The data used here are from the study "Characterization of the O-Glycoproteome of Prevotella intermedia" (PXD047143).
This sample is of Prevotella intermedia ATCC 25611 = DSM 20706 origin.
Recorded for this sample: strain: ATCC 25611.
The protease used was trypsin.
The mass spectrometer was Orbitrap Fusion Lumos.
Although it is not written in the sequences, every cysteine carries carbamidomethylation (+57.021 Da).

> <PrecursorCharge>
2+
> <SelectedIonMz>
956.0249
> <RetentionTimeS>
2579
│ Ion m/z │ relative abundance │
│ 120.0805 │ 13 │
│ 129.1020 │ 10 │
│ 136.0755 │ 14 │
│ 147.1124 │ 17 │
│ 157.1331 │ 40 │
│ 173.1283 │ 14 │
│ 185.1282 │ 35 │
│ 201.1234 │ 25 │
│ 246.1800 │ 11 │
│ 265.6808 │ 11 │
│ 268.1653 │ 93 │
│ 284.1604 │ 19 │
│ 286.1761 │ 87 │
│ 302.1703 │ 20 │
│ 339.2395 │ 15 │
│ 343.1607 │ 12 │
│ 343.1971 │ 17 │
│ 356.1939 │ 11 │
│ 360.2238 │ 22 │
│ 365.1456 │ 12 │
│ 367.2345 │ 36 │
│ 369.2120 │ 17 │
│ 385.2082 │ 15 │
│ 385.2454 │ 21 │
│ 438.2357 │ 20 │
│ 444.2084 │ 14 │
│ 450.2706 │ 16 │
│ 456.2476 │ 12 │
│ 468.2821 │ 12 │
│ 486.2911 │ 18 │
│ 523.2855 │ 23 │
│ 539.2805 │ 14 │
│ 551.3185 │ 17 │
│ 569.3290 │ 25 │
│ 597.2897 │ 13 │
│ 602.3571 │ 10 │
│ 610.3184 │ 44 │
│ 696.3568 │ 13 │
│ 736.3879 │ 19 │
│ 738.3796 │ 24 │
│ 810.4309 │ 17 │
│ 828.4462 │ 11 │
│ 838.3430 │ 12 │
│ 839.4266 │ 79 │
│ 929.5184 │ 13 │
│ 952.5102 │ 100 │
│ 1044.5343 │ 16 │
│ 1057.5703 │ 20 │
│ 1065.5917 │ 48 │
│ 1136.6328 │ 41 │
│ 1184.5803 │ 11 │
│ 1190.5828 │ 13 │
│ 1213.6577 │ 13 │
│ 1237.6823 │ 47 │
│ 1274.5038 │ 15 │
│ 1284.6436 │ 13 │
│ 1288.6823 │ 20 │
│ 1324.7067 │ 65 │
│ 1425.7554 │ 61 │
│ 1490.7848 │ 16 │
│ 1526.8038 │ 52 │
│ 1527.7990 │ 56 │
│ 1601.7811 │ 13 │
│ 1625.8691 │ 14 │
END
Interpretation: AITVTTSTAIITQSYNVK (prob. 0.99)
Mods: none; Monoisotopic mass: 1910.0361 Da; Mass error: -0.4 ppm; Observed mass: 1910.035 Da; Cleavage: one end was not made by the enzyme; Residues whose order the peaks leave open: A1-I2
Peaks accounted for:
952.5102	y8
268.1653	b3-H2O
286.1761	b3
839.4266	y7
1324.7067	y12
1425.7554	y13
1527.7990	y14 iso1
1526.8038	y14
1065.5917	y9
1237.6823	y11
610.3184	y5
1136.6328	y10
157.1331	a2
367.2345	b4-H2O
185.1282	b2
569.3290	b6-H2O
201.1234	int TV
738.3796	y6
523.2855	y4
360.2238	y3
385.2454	b4
302.1703	int TVT
284.1604	int TVT-H2O
486.2911	b5
343.1971	y3-NH3
147.1124	y1
1625.8691	y15
173.1283	int TV-CO
136.0755	imm Y
468.2821	b5-H2O
365.1456	int SYN
828.4462	b9-H2O
246.1800	y2
129.1020	y1-H2O